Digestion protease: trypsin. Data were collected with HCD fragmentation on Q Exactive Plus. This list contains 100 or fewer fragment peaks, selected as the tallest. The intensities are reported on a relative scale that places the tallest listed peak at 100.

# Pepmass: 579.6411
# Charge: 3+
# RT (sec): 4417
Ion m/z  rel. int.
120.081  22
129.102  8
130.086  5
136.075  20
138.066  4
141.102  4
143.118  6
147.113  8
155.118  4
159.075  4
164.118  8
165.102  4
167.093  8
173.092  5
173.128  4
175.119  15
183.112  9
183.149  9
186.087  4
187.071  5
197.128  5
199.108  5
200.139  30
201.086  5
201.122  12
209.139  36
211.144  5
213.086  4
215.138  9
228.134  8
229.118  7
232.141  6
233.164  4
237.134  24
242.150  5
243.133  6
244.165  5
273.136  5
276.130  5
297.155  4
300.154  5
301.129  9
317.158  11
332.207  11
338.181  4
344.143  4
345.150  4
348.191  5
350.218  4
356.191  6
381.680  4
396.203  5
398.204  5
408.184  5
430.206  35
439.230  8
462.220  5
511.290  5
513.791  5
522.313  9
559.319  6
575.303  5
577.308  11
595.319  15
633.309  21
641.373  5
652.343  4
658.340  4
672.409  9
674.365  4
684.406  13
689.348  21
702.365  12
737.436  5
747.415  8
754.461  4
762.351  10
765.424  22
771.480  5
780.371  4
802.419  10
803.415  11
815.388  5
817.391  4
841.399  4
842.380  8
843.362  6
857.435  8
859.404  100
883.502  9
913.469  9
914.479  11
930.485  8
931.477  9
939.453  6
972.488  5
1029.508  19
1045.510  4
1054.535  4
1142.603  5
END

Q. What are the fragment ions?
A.
ion	m/z
y1	175.119
y2	338.181
y3	439.230
y4	633.309
y4++	317.158
y5	762.351
y5++	381.680
y6	859.404
y6++	430.206
y7	972.488
y8	1029.508
y9	1142.603
b2	237.134
b3	350.218
b6	595.319
b8	765.424
y6-H2O	841.399
y6-NH3	842.380
b3-H2O	332.207
b6-H2O	577.308
b8-H2O	747.415
a2	209.139
internal GT	159.075
internal LS-CO	173.128
internal LS-H2O	183.112
internal IP-CO	183.149
internal TL-H2O	197.128
internal LS	201.122
internal IP	211.144
internal TL	215.138
Y immonium	136.075

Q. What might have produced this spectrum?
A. HVLSGTLGIPEH(cam)TYR [strong]

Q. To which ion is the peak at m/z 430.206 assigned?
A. mz=430.206; ion=y6++; description=the last 6 residues (PEHTYR), charge 2+